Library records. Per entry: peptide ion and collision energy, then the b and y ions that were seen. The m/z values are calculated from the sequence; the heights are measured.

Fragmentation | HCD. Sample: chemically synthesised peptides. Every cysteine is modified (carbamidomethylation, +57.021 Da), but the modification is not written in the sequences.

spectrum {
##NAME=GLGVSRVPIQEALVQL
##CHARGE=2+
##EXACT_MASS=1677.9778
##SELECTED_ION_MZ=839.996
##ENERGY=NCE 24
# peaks
132.102 | 1 [y1]
171.113 | 1 [b2]
228.134 | 20 [b3]
260.160 | 58 [y2]
327.203 | 3 [b4]
359.229 | 22 [y3]
414.235 | 1 [b5]
472.313 | 4 [y4]
504.303 | 3 [b10(2+)]
543.350 | 2 [y5]
568.825 | 19 [b11(2+)]
570.336 | 6 [b6]
604.343 | 100 [b12(2+)]
660.885 | 86 [b13(2+)]
669.404 | 23 [b7]
672.393 | 2 [y6]
710.420 | 42 [b14(2+)]
726.433 | 1 [y13(2+)]
766.457 | 1 [b8]
774.449 | 18 [b15(2+)]
800.451 | 2 [y7]
879.541 | 8 [b9]
1007.600 | 7 [b10]
1010.588 | 5 [y9]
1109.656 | 1 [y10]
1136.642 | 5 [b11]
1207.679 | 12 [b12]
1265.758 | 1 [y11]
1320.763 | 23 [b13]
1352.790 | 2 [y12]
1419.832 | 42 [b14]
}

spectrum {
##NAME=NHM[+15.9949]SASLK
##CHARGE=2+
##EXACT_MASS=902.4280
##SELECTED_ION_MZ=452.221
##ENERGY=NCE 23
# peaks
147.113 | 39 [y1]
252.109 | 89 [b2]
260.197 | 9 [y2]
347.229 | 8 [y3]
395.200 | 100 [y7(2+)]
399.145 | 8 [b3]
418.266 | 6 [y4]
505.298 | 25 [y5]
557.214 | 7 [b5]
644.246 | 14 [b6]
652.333 | 88 [y6]
757.330 | 18 [b7]
}

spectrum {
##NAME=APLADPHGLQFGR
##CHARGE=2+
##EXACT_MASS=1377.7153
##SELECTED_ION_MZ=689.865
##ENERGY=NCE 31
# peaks
169.097 | 45 [b2]
175.119 | 15 [y1]
232.140 | 7 [y2]
282.181 | 36 [b3]
353.218 | 17 [b4]
379.209 | 8 [y3]
407.720 | 12 [y7(2+)]
456.246 | 22 [y8(2+)]
468.245 | 39 [b5]
507.267 | 8 [y4]
654.346 | 5 [y12(2+)]
677.373 | 33 [y6]
759.378 | 6 [b8]
814.432 | 7 [y7]
911.485 | 100 [y8]
1097.549 | 15 [y10]
}

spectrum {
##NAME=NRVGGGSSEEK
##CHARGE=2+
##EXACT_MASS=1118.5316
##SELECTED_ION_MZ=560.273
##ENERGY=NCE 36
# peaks
147.113 | 72 [y1]
271.146 | 10 [b6(2+)]
271.151 | 10 [b2]
276.155 | 41 [y2]
484.263 | 3 [b5]
492.230 | 3 [y4]
541.284 | 5 [b6]
628.316 | 20 [b7]
715.348 | 32 [b8]
750.326 | 15 [y8]
844.391 | 100 [b9]
849.395 | 14 [y9]
973.433 | 61 [b10]
}

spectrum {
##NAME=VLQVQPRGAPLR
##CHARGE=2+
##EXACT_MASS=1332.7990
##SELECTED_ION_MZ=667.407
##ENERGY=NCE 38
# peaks
175.119 | 100 [y1]
213.160 | 31 [b2]
341.218 | 62 [b3]
383.738 | 13 [y7(2+)]
385.256 | 9 [y3]
440.287 | 10 [b4]
447.767 | 5 [y8(2+)]
497.301 | 12 [y9(2+)]
513.314 | 18 [y5]
561.331 | 14 [y10(2+)]
617.873 | 14 [y11(2+)]
766.468 | 6 [y7]
878.521 | 15 [b8]
949.558 | 9 [b9]
1159.695 | 16 [b11]
}

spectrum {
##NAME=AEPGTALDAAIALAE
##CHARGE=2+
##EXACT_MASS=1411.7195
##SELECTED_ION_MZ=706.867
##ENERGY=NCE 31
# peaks
148.060 | 52 [y1]
201.087 | 40 [b2]
219.098 | 100 [y2]
298.140 | 1 [b3]
332.182 | 13 [y3]
355.161 | 2 [b4]
403.219 | 9 [y4]
456.209 | 3 [b5]
516.303 | 3 [y5]
527.246 | 5 [b6]
587.340 | 1 [y6]
640.330 | 6 [b7]
826.394 | 11 [b9]
897.431 | 28 [b10]
1010.515 | 15 [b11]
1081.552 | 24 [b12]
1194.636 | 3 [b13]
}

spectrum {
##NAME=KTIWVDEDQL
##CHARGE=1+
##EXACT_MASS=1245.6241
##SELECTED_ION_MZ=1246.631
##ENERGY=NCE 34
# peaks
230.150 | 37 [b2]
260.160 | 17 [y2]
343.234 | 49 [b3]
375.187 | 14 [y3]
529.313 | 63 [b4]
619.257 | 10 [y5]
628.382 | 100 [b5]
718.325 | 11 [y6]
743.409 | 63 [b6]
872.451 | 20 [b7]
904.405 | 15 [y7]
987.478 | 27 [b8]
}

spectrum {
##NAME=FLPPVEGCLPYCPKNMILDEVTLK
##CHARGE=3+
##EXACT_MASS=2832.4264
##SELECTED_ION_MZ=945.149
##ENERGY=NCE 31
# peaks
147.113 | 51 [y1]
260.197 | 45 [y2]
261.160 | 56 [b2]
361.245 | 48 [y3]
460.313 | 23 [y4]
589.356 | 49 [y5]
700.895 | 60 [y12(2+)]
704.383 | 19 [y6]
780.910 | 27 [y13(2+)]
817.467 | 41 [y7]
900.428 | 16 [b8]
910.968 | 47 [y15(2+)]
930.551 | 29 [y8]
967.510 | 14 [y16(2+)]
1061.591 | 37 [y9]
1076.036 | 26 [y18(2+)]
1140.557 | 27 [y19(2+)]
1175.634 | 47 [y10]
1190.091 | 18 [y20(2+)]
1238.618 | 40 [y21(2+)]
1287.144 | 52 [y22(2+)]
1287.626 | 100 [b22(2+)]
1400.782 | 48 [y12]
1560.812 | 17 [y13]
}

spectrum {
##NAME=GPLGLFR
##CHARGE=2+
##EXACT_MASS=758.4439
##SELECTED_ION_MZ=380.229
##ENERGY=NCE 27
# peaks
155.081 | 49 [b2]
175.119 | 6 [y1]
268.166 | 4 [b3]
303.192 | 1 [y5(2+)]
322.187 | 7 [y2]
325.187 | 2 [b4]
351.719 | 15 [y6(2+)]
435.271 | 9 [y3]
438.271 | 1 [b5]
492.293 | 100 [y4]
605.377 | 73 [y5]
702.430 | 1 [y6]
}

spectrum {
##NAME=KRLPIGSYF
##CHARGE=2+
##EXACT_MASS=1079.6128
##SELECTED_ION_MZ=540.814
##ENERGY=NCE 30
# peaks
166.086 | 86 [y1]
285.203 | 13 [b2]
304.716 | 3 [b5(2+)]
329.150 | 88 [y2]
333.227 | 3 [b6(2+)]
376.742 | 34 [b7(2+)]
398.287 | 13 [b3]
416.182 | 3 [y3]
458.274 | 100 [b8(2+)]
473.203 | 4 [y4]
495.340 | 4 [b4]
608.424 | 52 [b5]
665.446 | 36 [b6]
683.340 | 9 [y6]
752.478 | 75 [b7]
796.424 | 6 [y7]
915.541 | 49 [b8]
952.525 | 6 [y8]
}